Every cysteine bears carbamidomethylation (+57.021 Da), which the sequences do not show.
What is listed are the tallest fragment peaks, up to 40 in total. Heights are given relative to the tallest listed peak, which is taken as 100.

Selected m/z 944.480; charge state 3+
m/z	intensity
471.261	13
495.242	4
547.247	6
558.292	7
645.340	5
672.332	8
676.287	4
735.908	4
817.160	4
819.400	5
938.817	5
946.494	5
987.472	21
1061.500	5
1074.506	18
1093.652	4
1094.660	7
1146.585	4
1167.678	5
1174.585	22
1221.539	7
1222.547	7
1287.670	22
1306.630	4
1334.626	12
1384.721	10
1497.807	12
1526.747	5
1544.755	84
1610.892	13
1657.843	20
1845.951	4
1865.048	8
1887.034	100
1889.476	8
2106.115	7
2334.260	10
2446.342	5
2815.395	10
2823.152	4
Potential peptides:
#1 EFGAGPLFNQILPLLM(ox)SPTLEDQER (confidence 0.98)
Calculated monoisotopic mass: 2830.4211 Da
Share of listed intensity explained: 60%
Bond coverage: 12 of 24
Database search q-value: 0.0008
Taxon: Mus musculus
Neutral mass: 2830.418 Da
Residues the ladder does not order: E1-L7, N9-Q10, P18-L20, D22-R25
Annotated peaks:
547.247,y4
676.287,y5
987.472,y8
1074.506,y9
1221.539,y10
1334.626,y11
1544.755,y13
1657.843,y14
672.332,b7
819.400,b8
1061.500,b10
1174.585,b11
1287.670,b12
1384.721,b13
1497.807,b14
1610.892,b15
1526.747,y13-H2O
1146.585,a11
471.261,int PLLM(ox)
558.292,int PLLM(ox)S
1222.547,y10 isotope

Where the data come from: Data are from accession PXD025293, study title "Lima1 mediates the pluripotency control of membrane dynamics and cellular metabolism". Taxonomy: Mus musculus. Enzymatic digestion was performed using trypsin. Data acquired on timsTOF Pro. Fragments with a clear isotope pattern were recalculated as singly charged ions.